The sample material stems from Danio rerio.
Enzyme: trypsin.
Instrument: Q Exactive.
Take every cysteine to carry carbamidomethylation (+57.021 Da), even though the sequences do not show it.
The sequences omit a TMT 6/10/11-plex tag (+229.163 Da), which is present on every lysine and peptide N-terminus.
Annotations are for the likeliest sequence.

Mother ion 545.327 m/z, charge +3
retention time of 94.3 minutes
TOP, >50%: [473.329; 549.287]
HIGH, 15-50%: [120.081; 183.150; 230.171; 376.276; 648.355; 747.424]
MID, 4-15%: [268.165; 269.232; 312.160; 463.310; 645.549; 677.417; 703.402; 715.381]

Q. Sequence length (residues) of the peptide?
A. Length: 11 residues.

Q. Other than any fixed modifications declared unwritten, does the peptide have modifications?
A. No, none.

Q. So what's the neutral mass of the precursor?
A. Mass (neutral) 1632.959 Da, computed as (m/z − 1.00728) × 3.

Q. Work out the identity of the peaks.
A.
376.276,y1 +K
473.329,y2 +P
677.417,y4 +GF
549.287,b3 +FGD
648.355,b4 +V
747.424,b5 +V
268.165,internal-PLG
120.081,immonium F
230.171,cleaved tag

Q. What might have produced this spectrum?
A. FGDVVPLGFPK (confidence 0.99)

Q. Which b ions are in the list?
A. b3, b4 and b5.

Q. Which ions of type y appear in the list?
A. y1, y2 and y4.